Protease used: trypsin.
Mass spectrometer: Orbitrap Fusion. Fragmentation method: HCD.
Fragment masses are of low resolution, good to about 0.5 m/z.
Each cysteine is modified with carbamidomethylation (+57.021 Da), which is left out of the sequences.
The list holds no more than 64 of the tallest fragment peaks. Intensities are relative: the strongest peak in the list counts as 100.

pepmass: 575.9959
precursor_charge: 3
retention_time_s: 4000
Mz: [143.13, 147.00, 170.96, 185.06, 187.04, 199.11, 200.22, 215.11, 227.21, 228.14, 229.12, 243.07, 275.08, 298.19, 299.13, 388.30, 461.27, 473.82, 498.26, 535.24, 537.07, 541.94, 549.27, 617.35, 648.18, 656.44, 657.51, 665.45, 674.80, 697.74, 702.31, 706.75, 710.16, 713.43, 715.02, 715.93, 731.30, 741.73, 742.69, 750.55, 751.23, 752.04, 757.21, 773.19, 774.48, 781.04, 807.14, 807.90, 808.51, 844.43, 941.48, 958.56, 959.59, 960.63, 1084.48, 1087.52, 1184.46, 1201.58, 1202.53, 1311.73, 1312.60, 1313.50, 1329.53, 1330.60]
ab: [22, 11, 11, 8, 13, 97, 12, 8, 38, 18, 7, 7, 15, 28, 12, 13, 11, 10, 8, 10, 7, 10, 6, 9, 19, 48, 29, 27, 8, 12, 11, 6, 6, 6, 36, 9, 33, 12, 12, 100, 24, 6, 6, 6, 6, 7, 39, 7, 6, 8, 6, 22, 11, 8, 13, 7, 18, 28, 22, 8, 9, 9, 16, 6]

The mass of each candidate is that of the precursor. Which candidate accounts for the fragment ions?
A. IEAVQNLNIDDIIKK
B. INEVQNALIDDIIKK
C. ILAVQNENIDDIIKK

The answer is C, ILAVQNENIDDIIKK. Match counts for b and y ions: 12 for A, 7 for B and 15 for C.

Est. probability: 0.99
Peak labels: [(147.00, "y1+"), (199.11, "a2+"), (227.21, "b2+"), (275.08, "y2+"), (298.19, "b3+"), (388.30, "y3+"), (498.26, "b9++"), (535.24, "y9-H2O++"), (656.44, "y11-H2O++"), (665.45, "y11++"), (713.43, "y6-H2O+"), (715.02, "y12++"), (731.30, "y6+"), (750.55, "y13++"), (807.14, "y14++"), (844.43, "y7+"), (941.48, "y8-NH3+"), (958.56, "y8+"), (959.59, "y8+ isotope"), (1087.52, "y9+"), (1201.58, "y10+"), (1202.53, "y10+ isotope"), (1311.73, "y11-H2O+"), (1312.60, "y11-NH3+"), (1329.53, "y11+"), (1330.60, "y11+ isotope")]